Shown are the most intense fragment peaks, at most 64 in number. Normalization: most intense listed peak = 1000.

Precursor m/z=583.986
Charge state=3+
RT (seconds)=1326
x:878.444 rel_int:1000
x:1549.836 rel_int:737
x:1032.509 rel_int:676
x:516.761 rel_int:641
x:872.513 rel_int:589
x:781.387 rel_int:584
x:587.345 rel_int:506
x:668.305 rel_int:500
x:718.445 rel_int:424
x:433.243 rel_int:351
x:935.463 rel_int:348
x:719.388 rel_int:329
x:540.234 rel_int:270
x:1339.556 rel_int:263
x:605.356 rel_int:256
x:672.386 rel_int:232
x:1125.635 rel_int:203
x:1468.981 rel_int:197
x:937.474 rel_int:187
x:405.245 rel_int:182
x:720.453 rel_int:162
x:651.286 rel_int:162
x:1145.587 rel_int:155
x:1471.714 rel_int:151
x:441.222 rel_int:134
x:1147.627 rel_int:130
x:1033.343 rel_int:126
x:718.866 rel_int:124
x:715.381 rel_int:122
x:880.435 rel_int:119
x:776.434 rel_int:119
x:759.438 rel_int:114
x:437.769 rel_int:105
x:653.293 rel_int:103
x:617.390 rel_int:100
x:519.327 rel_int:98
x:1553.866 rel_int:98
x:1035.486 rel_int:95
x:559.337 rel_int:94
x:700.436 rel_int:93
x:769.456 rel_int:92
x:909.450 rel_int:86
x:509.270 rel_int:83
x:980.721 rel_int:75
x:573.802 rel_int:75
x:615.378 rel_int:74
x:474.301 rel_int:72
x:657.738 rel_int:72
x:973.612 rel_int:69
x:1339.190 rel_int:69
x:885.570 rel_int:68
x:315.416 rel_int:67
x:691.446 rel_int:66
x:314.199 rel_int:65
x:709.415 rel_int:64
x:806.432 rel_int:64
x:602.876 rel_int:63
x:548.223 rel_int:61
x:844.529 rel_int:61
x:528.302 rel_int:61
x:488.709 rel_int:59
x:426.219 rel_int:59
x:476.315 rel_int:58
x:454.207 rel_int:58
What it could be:
- TVIKYLPGPLQDMFK (prob. 0.50)
- TVLKYLPGPLQDMFK (prob. 0.50)
I/L variants: identical fragment masses.
Ion assignments, taking the likeliest candidate:
| m/z | ion |
|---|---|
| 405.245 | int IKY |
| 516.761 | y9++ |
| 587.345 | b5-H2O |
| 605.356 | b5 |
| 651.286 | y5-NH3 |
| 668.305 | y5 |
| 700.436 | b6-H2O |
| 718.445 | b6 |
| 718.866 | y12++ |
| 781.387 | y6 |
| 844.529 | a8 |
| 872.513 | b8 |
| 878.444 | y7 |
| 935.463 | y8 |
| 1032.509 | y9 |
| 1145.587 | y10 |
| 1549.836 | y13 |

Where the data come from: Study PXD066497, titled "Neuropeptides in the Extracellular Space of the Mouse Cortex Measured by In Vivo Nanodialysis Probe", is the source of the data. The analysed material came from Mus musculus. A protease was not used on the sample before the peptides were measured. Instrument used: timsTOF Pro.